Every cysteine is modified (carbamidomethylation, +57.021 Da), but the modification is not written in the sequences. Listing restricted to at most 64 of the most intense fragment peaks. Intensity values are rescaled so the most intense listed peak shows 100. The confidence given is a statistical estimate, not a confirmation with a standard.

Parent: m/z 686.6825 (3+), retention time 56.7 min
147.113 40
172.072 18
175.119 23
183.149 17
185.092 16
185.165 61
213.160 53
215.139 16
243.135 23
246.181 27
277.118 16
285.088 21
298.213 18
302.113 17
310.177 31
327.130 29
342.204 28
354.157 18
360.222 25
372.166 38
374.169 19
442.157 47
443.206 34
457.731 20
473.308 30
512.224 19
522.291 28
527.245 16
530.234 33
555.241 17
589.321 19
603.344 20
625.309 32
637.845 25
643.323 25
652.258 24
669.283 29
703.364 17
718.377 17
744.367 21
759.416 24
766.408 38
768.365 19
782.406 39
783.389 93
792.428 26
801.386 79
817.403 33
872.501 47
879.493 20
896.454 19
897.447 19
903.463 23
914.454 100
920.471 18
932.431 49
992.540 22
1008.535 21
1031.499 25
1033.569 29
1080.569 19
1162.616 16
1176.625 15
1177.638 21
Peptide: SFHASLTGMVLPNDDLNVK
Confidence: 0.99
Modifications: none
Chemical formula: C90H144N24O29S
Matched intensity: 52%
Protein's organism: Madurella mycetomatis
Measured neutral mass: 2057.026 Da
Stretches of unproven order: S1-H3
Ion assignments:
147.113 40 y1
172.072 18 ?
175.119 23 ?
183.149 17 ?
185.092 16 ?
185.165 61 VL-CO internal
213.160 53 VL internal
215.139 16 LT internal
243.135 23 ?
246.181 27 y2
277.118 16 ?
285.088 21 ?
298.213 18 ?
302.113 17 ?
310.177 31 ?
327.130 29 PND internal
342.204 28 ?
354.157 18 b3-H2O
360.222 25 y3
372.166 38 b3
374.169 19 ?
442.157 47 PNDD internal
443.206 34 b4
457.731 20 y8++
473.308 30 y4
512.224 19 b5-H2O
522.291 28 ?
527.245 16 ?
530.234 33 b5
555.241 17 PNDDL internal
589.321 19 ?
603.344 20 ?
625.309 32 b6-H2O
637.845 25 ?
643.323 25 b6
652.258 24 ?
669.283 29 PNDDLN internal
703.364 17 y6
718.377 17 ?
744.367 21 b7
759.416 24 ?
766.408 38 ?
768.365 19 ?
782.406 39 ?
783.389 93 ?
792.428 26 ?
801.386 79 b8
817.403 33 y7
872.501 47 ?
879.493 20 ?
896.454 19 y8-H2O
897.447 19 ?
903.463 23 y17-H2O++
914.454 100 y8
920.471 18 ?
932.431 49 b9
992.540 22 ?
1008.535 21 ?
1031.499 25 b10
1033.569 29 ?
1080.569 19 ?
1162.616 16 ?
1176.625 15 ?
1177.638 21 ?

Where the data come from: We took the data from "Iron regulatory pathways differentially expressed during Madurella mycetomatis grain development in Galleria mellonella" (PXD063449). The sample material stems from Madurella mycetomatis. Conditions of this sample: strain: MM55; material: mycelia; treatment: iron limitation; time: 7 days; medium: iron-deplete yeast nitrogen base with glucose and glutamine, pH 6.5; extract: SDS lysate, FASP tryptic digest. Protease: trypsin. Measured on Q Exactive (HCD).